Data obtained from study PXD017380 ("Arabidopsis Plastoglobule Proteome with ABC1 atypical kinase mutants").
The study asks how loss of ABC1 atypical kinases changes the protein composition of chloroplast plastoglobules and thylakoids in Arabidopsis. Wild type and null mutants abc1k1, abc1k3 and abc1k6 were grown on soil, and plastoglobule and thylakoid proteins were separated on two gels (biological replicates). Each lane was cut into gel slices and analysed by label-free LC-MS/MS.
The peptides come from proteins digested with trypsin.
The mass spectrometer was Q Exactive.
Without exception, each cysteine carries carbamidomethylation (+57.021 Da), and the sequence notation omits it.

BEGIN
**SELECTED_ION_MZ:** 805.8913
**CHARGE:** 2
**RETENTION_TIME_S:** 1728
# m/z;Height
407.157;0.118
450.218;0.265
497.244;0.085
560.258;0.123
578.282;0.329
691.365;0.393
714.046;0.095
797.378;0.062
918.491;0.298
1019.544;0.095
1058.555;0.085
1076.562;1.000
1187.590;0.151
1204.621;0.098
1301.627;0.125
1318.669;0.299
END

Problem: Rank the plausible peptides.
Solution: YENQGTNLLQTDSK [high]

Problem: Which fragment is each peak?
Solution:
mz,ion
407.157,b3
450.218,y4
578.282,y5
691.365,y6
797.378,precursor-NH3++
918.491,y8
1019.544,y9
1058.555,y10-H2O
1076.562,y10
1187.590,y11-NH3
1204.621,y11
1301.627,y12-NH3
1318.669,y12

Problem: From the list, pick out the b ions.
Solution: b3.